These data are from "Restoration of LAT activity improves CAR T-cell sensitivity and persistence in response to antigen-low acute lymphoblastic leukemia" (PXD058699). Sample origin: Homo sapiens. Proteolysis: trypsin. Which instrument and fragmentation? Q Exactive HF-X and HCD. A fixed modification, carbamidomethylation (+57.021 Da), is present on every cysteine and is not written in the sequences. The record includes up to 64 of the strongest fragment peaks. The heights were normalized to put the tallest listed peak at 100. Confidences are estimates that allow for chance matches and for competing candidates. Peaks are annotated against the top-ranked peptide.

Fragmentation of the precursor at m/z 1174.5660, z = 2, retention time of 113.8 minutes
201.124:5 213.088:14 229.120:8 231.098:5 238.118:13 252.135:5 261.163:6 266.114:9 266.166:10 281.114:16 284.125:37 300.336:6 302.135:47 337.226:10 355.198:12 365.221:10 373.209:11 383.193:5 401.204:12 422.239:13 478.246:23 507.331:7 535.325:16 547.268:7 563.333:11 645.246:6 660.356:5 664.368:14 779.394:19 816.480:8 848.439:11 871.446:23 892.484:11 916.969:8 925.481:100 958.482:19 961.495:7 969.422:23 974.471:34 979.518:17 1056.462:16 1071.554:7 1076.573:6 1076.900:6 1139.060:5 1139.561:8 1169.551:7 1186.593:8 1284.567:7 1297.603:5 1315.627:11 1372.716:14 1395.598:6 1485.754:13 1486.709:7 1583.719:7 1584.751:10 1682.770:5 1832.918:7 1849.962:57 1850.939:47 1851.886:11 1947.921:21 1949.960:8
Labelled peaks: y2 +DK(+4) 266.17, y4 +PD 478.25, y5 +S(ph) 645.25, y8 +PNL 969.42, y9 +S 1056.46, y10 +I 1169.55, y11 +D 1284.57, y14 +GIE 1583.72, y18 1947.92, y18++ 974.47, b2 +ET 231.10, b3 +A 302.14, b4 +V 401.20, y5-H3PO4 547.27, y6-H3PO4 660.36, y8-H3PO4 871.45, y9-H3PO4 958.48, y10-H3PO4 1071.55, y11-H3PO4 1186.59, y12-H3PO4 1315.63, y12-H2O 1395.60, y14-H3PO4 1485.75, y16-H3PO4++ 848.44, y18-H3PO4 1849.96, y18-H3PO4++ 925.48, b2-H2O 213.09, b3-H2O 284.13, b4-H2O 383.19, a4 373.21, internal-IS 201.12, internal-DI 229.12, internal-PGP 252.14, internal-PGPL 365.22, internal-PGPLG 422.24, internal-PGPLGI 535.33
Putative peptide: ETAVPGPLGIEDISPNLS(ph)PDDK(+4)
Probability correct: 99%
Calculated mass: 2347.1134 Da | Matched intensity: 66% | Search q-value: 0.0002 | Source protein: TP53-binding protein 1 (TP53BP1, Q12888) | Position in protein: 1413-1434 | Species: Homo sapiens